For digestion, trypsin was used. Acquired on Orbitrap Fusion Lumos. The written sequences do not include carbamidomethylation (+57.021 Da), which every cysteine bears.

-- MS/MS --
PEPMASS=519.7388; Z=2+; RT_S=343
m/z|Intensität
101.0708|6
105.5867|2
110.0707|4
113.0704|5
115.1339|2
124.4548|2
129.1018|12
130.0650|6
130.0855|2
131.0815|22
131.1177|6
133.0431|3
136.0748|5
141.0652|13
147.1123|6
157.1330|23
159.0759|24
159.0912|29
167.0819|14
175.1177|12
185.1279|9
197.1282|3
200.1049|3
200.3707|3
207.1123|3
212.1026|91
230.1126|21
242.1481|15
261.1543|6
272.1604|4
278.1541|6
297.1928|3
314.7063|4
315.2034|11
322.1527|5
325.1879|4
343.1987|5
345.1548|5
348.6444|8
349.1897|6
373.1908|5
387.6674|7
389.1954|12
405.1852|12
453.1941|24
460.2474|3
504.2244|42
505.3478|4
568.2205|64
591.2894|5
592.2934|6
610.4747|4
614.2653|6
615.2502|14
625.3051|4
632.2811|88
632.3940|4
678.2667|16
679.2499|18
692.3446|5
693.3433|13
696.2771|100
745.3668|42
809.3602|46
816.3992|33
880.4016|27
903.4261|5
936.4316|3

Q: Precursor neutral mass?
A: Mass (neutral) 1037.463 Da, computed as (m/z − 1.00728) × 2.

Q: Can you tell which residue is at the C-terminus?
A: It is arginine (R).

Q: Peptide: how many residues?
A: 9 residues in total.

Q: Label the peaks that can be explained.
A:
175.1177	y1
322.1527	y2
453.1941	y3
568.2205	y4
696.2771	y5
348.6444	y5++
809.3602	y6
405.1852	y6++
880.4016	y7
159.0759	b2
230.1126	b3
343.1987	b4
389.1954	y3-CH4SO
504.2244	y4-CH4SO
632.2811	y5-CH4SO
678.2667	y5-H2O
679.2499	y5-NH3
745.3668	y6-CH4SO
816.3992	y7-CH4SO
141.0652	b2-H2O
212.1026	b3-H2O
325.1879	b4-H2O
131.0815	a2
315.2034	a4
157.1330	int AL-CO
185.1279	int AL
242.1481	int LQ
272.1604	int SAL
101.0708	Q immonium

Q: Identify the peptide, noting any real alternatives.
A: ASALQDMM(+15.99)R
Confidence: good, 95%

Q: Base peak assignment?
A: The peak at m/z 696.2771 is the ion y5, which here means the last 5 residues (QDMMR), charge 1+.

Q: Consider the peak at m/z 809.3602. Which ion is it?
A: That peak, m/z 809.3602, is y6: the last 6 residues (LQDMMR), charge 1+.